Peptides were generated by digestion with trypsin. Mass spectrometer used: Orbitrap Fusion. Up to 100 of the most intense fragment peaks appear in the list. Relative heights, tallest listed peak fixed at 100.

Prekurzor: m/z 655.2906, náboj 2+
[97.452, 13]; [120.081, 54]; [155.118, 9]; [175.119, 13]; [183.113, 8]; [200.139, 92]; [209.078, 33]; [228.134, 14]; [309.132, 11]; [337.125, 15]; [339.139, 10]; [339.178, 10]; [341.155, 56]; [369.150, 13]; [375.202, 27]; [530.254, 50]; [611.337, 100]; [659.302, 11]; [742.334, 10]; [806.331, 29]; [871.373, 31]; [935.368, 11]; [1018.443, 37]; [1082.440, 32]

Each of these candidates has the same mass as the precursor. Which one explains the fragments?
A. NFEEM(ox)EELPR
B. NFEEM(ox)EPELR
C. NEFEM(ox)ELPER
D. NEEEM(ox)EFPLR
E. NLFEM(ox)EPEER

Choose E, NLFEM(ox)EPEER. Matching b and y ions: 1 for A, 1 for B, 1 for C, 1 for D and 8 for E.

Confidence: 0.99
Labelled peaks:
  120.081 F immonium
  175.119 y1
  200.139 a2
  228.134 b2
  375.202 b3
  530.254 y4
  659.302 y5
  742.334 y6-CH4SO
  806.331 y6
  871.373 y7-CH4SO
  935.368 y7
  1018.443 y8-CH4SO
  1082.440 y8